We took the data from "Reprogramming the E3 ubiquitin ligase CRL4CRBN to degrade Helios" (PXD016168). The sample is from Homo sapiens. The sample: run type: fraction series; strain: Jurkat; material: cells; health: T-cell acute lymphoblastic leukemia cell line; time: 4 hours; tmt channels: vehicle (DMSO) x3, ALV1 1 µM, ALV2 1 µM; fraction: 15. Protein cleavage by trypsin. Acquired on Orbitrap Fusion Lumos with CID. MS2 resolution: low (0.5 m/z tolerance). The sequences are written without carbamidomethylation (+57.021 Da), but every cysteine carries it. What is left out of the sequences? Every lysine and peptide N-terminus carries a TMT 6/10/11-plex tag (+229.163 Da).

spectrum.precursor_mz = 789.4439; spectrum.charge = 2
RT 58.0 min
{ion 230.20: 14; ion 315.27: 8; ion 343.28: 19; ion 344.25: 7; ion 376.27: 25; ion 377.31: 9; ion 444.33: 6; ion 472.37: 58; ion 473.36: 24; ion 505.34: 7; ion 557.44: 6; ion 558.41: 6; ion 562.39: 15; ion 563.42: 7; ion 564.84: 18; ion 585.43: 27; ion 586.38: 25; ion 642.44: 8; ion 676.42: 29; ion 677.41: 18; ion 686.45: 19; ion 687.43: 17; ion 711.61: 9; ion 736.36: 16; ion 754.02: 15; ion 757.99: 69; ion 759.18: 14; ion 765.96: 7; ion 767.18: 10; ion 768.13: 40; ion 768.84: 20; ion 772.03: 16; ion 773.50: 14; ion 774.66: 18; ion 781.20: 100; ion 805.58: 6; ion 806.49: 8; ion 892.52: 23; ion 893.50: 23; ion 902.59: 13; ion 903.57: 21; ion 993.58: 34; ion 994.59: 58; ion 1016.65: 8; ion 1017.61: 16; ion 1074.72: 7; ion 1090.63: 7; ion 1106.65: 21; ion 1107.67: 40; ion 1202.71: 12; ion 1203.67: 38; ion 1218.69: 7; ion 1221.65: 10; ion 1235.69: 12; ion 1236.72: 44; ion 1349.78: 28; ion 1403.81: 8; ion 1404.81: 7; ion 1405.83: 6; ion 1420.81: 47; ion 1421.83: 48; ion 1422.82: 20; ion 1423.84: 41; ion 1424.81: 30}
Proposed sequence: LEITSENGEK (0.99)
Mods: only the fixed ones | Calculated monoisotopic mass: 1576.8714 Da | Precursor mass error: +1.2 ppm | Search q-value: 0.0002 | Protein: PR domain zinc finger protein 10 (PRDM10, Q9NQV6) | Location: 414-423 | Protein's organism: Homo sapiens
Annotation:
{ion 230.20: 14 = n/a; ion 315.27: 8 = a1; ion 343.28: 19 = b1; ion 344.25: 7 = n/a; ion 376.27: 25 = y1; ion 377.31: 9 = y1 isotope; ion 444.33: 6 = a2; ion 472.37: 58 = b2; ion 473.36: 24 = b2 isotope; ion 505.34: 7 = y2; ion 557.44: 6 = a3; ion 558.41: 6 = n/a; ion 562.39: 15 = y3; ion 563.42: 7 = y3 isotope; ion 564.84: 18 = n/a; ion 585.43: 27 = b3; ion 586.38: 25 = n/a; ion 642.44: 8 = n/a; ion 676.42: 29 = y4; ion 677.41: 18 = n/a; ion 686.45: 19 = b4; ion 687.43: 17 = n/a; ion 711.61: 9 = n/a; ion 736.36: 16 = n/a; ion 754.02: 15 = n/a; ion 757.99: 69 = n/a; ion 759.18: 14 = n/a; ion 765.96: 7 = n/a; ion 767.18: 10 = n/a; ion 768.13: 40 = n/a; ion 768.84: 20 = n/a; ion 772.03: 16 = n/a; ion 773.50: 14 = b5; ion 774.66: 18 = n/a; ion 781.20: 100 = n/a; ion 805.58: 6 = y5; ion 806.49: 8 = n/a; ion 892.52: 23 = y6; ion 893.50: 23 = n/a; ion 902.59: 13 = b6; ion 903.57: 21 = n/a; ion 993.58: 34 = y7; ion 994.59: 58 = n/a; ion 1016.65: 8 = b7; ion 1017.61: 16 = n/a; ion 1074.72: 7 = n/a; ion 1090.63: 7 = n/a; ion 1106.65: 21 = y8; ion 1107.67: 40 = n/a; ion 1202.71: 12 = b9; ion 1203.67: 38 = n/a; ion 1218.69: 7 = y9-NH3; ion 1221.65: 10 = n/a; ion 1235.69: 12 = y9; ion 1236.72: 44 = n/a; ion 1349.78: 28 = n/a; ion 1403.81: 8 = n/a; ion 1404.81: 7 = n/a; ion 1405.83: 6 = n/a; ion 1420.81: 47 = n/a; ion 1421.83: 48 = n/a; ion 1422.82: 20 = n/a; ion 1423.84: 41 = n/a; ion 1424.81: 30 = n/a}